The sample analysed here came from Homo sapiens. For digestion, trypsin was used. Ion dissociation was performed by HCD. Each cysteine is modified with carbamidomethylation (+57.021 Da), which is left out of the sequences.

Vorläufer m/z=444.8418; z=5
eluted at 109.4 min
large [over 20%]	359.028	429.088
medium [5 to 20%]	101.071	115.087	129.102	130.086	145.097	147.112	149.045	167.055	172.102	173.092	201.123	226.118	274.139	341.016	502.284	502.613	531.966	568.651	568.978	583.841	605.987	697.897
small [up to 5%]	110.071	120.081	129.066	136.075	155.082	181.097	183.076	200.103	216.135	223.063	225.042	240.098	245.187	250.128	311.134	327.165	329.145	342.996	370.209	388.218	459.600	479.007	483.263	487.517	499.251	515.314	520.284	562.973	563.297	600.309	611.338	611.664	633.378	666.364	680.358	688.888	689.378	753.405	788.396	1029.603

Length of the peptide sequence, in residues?
Length: 19 residues.

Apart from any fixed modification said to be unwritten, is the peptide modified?
Nope.

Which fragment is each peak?
101.071 imm. Q
110.071 imm. H
129.102 y1-H2O
130.086 y1-NH3
145.097 a2
147.112 y1
155.082 b2-H2O
173.092 b2
274.139 b3
311.134 AQE-H2O internal
327.165 TPQ internal
329.145 AQE internal
499.251 b5
515.314 y8++
531.966 y13+++
583.841 y9++
633.378 y10++
688.888 y11-H2O++
689.378 y11-NH3++
697.897 y11++

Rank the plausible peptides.
TATPQQAQEVHEKLRGWLK (prob. 99%)

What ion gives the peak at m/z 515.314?
Identity of m/z 515.314: y8++ - the last 8 residues (EKLRGWLK), charge 2+.

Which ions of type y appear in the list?
y1, y8, y9, y10, y11 and y13.

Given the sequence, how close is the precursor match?
m/z calculated: 444.8435. Resulting error: -3.8 ppm.